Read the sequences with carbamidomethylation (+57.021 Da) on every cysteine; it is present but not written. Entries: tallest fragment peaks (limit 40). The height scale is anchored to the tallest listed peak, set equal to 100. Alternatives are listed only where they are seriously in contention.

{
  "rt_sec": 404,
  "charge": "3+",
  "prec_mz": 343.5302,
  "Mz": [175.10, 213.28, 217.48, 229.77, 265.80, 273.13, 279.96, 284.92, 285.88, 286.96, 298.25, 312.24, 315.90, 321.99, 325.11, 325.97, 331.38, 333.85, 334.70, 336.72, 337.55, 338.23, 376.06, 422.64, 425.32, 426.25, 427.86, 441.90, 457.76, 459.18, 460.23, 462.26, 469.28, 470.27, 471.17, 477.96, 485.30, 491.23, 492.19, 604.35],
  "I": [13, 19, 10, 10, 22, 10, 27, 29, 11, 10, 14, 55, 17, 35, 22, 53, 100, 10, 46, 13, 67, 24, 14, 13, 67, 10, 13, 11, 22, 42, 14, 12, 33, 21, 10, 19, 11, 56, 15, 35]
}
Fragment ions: 175.10 y1; 312.24 y2; 425.32 y3; 213.28 y3²⁺; 298.25 y5²⁺; 491.23 b4; 604.35 b5; 427.86 b7²⁺; 337.55 p-H2O³⁺; 426.25 y3 isotope; 492.19 b4 isotope
Top hit: RYNGLIHR
Probability: 98%
Modifications: none
Error: +1.2 ppm
Matched intensity: 35%
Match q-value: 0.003
From protein: Large ribosomal subunit protein eL28 (RPL28, P46779)
Protein positions: 39-46
Neutral mass: 1027.569 Da
Residues the ladder does not order: R1-N3

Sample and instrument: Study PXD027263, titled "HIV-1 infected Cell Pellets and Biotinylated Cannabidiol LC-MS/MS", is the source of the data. Species: Homo sapiens. The study asks whether cannabidiol (CBD) acts on autophagy in HIV-1 infected myeloid cells. Lysates of HIV-1 infected U1 monocytes and PMA-differentiated U1 macrophages were pulled down with biotinylated CBD or D-biotin control on streptavidin beads, washed at low (TNE50) or high (TNE300) salt, and bound proteins were identified by LC-MS/MS. Recorded for this sample: strain: U1 (HIV-1 infected promonocytic cell line); material: cell lysate, monocytes; treatment: biotinylated cannabidiol bait; extract: streptavidin pull-down, low salt wash (TNE50 + 0.1% NP40). Proteolysis was carried out with trypsin. Spectra from Orbitrap Fusion, fragmentation method CID. Fragment masses are of low resolution, good to about 0.5 m/z.